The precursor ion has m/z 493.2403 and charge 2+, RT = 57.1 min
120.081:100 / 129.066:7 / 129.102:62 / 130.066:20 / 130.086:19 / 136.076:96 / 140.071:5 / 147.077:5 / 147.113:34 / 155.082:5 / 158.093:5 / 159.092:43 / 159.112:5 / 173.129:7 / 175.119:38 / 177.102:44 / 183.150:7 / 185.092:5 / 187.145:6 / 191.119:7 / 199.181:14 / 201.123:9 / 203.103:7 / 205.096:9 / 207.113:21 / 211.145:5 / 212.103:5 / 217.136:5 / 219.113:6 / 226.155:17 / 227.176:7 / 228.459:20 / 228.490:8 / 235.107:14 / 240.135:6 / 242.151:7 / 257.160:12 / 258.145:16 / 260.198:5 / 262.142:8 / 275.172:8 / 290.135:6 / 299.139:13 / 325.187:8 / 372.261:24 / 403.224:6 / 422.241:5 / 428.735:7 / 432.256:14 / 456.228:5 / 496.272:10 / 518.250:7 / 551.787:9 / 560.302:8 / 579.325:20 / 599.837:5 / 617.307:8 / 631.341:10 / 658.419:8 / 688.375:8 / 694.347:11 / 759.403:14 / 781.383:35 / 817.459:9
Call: GFSDFSGLR, probability 99%
Mods: none; Calculated mass: 984.4665 Da; Error: -0.5 ppm; Intensity explained: 30%; Backbone bonds with an ion: 5 of 8; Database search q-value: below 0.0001; From protein: Zinc finger protein 18 (ZNF18, P17022); Residues: 472-480; Species: Homo sapiens; Observed mass: 984.466 Da; Order not fixed by the main ion series: G1-F2, S6-L8
Assignments: 120.081 [imm(F)]; 158.093 [y1-NH3]; 175.119 [y1]; 177.102 [a2]; 205.096 [b2]; 240.135 [int(SGL-H2O)]; 258.145 [int(SGL)]; 432.256 [y4]; 579.325 [y5]; 694.347 [y6]; 781.383 [y7]

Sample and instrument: This sample is of Homo sapiens origin. Conditions of this sample: strain: HEK-293T; material: nuclear extract; extract: mNeonGreen-Trap immunoprecipitation. The enzyme used for digestion was trypsin. Data were collected with HCD fragmentation on Orbitrap Exploris 480.